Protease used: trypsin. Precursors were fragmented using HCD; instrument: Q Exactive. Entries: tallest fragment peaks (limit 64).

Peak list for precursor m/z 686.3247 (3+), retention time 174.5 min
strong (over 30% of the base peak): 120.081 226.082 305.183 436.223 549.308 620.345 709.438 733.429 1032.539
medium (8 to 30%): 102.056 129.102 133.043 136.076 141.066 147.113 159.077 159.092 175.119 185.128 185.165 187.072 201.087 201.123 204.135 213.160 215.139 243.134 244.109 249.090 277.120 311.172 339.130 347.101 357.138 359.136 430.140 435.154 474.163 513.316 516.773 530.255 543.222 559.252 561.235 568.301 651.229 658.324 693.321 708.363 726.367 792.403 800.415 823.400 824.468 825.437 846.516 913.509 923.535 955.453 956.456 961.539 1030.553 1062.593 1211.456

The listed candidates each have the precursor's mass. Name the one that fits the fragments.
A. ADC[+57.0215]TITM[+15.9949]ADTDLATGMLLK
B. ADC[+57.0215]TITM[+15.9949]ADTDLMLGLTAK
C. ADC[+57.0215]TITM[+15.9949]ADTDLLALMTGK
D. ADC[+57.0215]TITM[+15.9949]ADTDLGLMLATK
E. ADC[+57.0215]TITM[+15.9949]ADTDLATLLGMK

C.

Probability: 0.99
Labelled peaks:
  129.102 y1-H2O+
  133.043 C(cam) immonium
  147.113 y1+
  159.077 a2+
  187.072 b2+
  204.135 y2+
  305.183 y3+
  347.101 b3+
  430.140 b4-H2O+
  435.154 int TM[+15.9949]AD
  436.223 y4+
  543.222 b5-H2O+
  549.308 y5+
  561.235 b5+
  620.345 y6+
  733.429 y7+
  846.516 y8+
  961.539 y9+
  1062.593 y10+
  1211.456 b11+